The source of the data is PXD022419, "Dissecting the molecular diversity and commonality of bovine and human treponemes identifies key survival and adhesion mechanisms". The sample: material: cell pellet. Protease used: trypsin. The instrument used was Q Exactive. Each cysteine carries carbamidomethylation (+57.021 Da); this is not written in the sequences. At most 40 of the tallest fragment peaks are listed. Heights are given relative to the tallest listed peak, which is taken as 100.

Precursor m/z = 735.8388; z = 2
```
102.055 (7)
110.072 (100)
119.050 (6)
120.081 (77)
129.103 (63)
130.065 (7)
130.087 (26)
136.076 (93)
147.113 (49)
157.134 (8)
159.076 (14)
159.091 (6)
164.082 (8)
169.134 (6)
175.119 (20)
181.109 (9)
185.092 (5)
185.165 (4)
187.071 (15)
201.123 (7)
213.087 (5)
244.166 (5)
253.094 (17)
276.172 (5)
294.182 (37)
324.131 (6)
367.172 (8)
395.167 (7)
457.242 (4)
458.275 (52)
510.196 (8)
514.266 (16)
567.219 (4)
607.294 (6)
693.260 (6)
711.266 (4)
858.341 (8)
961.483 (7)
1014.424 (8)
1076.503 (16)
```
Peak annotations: {"147.113": "y1 +K", "294.182": "y2 +F", "457.242": "y3 +Y", "514.266": "y4 +G", "961.483": "y9", "1076.503": "y10 +D", "607.294": "y11^2 +H", "187.071": "b2 +DA", "395.167": "b4 +AH", "510.196": "b5 +D", "567.219": "b6 +G", "711.266": "b8 +GS", "858.341": "b9 +F", "1014.424": "b11 +VG", "129.103": "y1-18", "130.087": "y1-17", "276.172": "y2-18", "693.260": "b8-18", "159.076": "a2", "367.172": "a4", "253.094": "int(HD)", "324.131": "int(AHD)", "110.072": "immonium H", "120.081": "immonium F", "136.076": "immonium Y"}
Sequence: DAAHDGGSFVGYFK
Estimated confidence: 0.99
Precursor error: +3.7 ppm | Cleavages seen: 11 of 13 | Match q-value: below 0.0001 | Observed mass: 1469.663 Da | Residues the ladder does not order: D1-A2, G7-S8